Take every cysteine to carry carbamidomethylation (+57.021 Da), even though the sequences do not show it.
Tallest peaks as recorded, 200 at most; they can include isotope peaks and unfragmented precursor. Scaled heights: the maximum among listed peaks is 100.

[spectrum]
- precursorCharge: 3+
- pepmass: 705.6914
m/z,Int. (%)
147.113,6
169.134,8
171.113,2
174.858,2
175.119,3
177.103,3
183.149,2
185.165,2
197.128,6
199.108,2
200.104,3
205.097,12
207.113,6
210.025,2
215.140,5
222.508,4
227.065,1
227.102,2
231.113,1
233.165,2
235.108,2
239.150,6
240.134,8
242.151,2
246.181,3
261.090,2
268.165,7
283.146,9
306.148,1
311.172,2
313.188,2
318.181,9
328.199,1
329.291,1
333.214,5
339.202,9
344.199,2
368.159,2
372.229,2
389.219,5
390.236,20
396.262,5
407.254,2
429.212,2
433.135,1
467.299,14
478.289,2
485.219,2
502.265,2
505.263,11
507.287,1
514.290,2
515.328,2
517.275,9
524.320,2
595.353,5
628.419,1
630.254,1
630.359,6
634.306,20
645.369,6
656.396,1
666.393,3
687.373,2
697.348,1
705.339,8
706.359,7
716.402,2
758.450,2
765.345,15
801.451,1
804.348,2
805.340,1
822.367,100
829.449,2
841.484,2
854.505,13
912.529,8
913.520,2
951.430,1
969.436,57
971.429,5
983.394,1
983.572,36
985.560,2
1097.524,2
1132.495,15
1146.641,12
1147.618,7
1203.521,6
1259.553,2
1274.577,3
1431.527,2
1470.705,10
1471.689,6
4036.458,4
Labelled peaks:
147.113: y1
169.134: int. PV-CO
171.113: int. GL
177.103: a2
197.128: int. PV
200.104: int. AQ
205.097: b2
207.113: int. AY-CO
235.108: int. AY
242.151: int. GLA
246.181: y2
261.090: int. ME
268.165: int. PVA
306.148: int. AAY
313.188: int. LAQ
318.181: b3
328.199: int. AQK
333.214: y3
339.202: int. PVAA
368.159: int. YFG
372.229: y4-H2O
389.219: b4
390.236: y4
396.262: int. KPVA
485.219: y9 2+
502.265: int. PVAAY
505.263: y5
517.275: b5
634.306: y6
645.369: b6
765.345: y7
804.348: y8-H2O
805.340: y8-NH3
822.367: y8
841.484: b8
912.529: b9
951.430: y9-H2O
969.436: y9
983.572: b10
1132.495: y10
1146.641: b11
1203.521: y11
1274.577: y12
1470.705: y14
Peptide matches:
#1 FGLAQKPVAAYFGMEDGSVK: 99%
Modifications: none
Matched intensity: 72%
Cleavages seen: 17 of 19
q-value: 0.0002
Order taken from the database: F1-G2, P7-V8

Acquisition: The sample was obtained from Verticillium dahliae JR2. Peptides were generated by digestion with trypsin. The experiment used Q Exactive HF as its mass spectrometer. Fragment m/z values are singly charged equivalents where a charge could be assigned, and as recorded otherwise.